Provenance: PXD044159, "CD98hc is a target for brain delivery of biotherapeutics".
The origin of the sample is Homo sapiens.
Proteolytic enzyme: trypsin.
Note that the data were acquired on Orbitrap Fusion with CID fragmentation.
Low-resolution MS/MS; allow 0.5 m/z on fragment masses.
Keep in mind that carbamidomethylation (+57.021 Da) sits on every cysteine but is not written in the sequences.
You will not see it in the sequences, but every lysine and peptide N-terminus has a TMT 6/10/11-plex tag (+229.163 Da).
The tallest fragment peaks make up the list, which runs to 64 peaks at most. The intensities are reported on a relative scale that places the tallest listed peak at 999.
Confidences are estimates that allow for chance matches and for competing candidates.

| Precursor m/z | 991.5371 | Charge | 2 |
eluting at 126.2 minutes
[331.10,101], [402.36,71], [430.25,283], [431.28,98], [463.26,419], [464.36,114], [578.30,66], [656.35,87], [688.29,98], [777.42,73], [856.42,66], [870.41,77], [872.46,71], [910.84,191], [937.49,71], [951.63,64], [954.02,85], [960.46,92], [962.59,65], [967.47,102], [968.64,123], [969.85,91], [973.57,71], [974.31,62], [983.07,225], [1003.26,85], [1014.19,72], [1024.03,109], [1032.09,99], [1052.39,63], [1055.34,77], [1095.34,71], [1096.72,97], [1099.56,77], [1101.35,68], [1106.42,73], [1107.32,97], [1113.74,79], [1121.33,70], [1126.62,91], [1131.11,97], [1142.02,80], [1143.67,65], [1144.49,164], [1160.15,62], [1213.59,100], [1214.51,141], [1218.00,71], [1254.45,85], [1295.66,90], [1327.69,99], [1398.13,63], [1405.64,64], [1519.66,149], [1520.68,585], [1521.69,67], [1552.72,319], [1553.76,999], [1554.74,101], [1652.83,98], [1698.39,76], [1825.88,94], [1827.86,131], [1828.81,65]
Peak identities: 463.26 y2 +SK, 578.30 y3 +D, 856.42 y5 +MF, 1213.59 y8 +TQQ, 1552.72 y11 +PEL, 331.10 b1 +T, 430.25 b2 +V, 656.35 b4 +PE, 870.41 b6 +LT, 1126.62 b8 +QQ, 1519.66 b11 +MFD, 967.47 y6-NH3, 402.36 a2, 431.28 b2 isotope, 464.36 y2 isotope
First choice: TVPELTQQMFDSK
Conf.: 99%
Next best: none found
Chemical formula: C82[13C]8H146N18[15N]2O27S | Calculated mass: 1981.0596 Da | Share of listed intensity explained: 27% | Bond coverage: 8 of 12 | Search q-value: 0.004 | Observed mass: 1981.060 Da | Termini: one end was not made by the enzyme | Order not shown by the fragments: P3-E4, M9-F10, S12-K13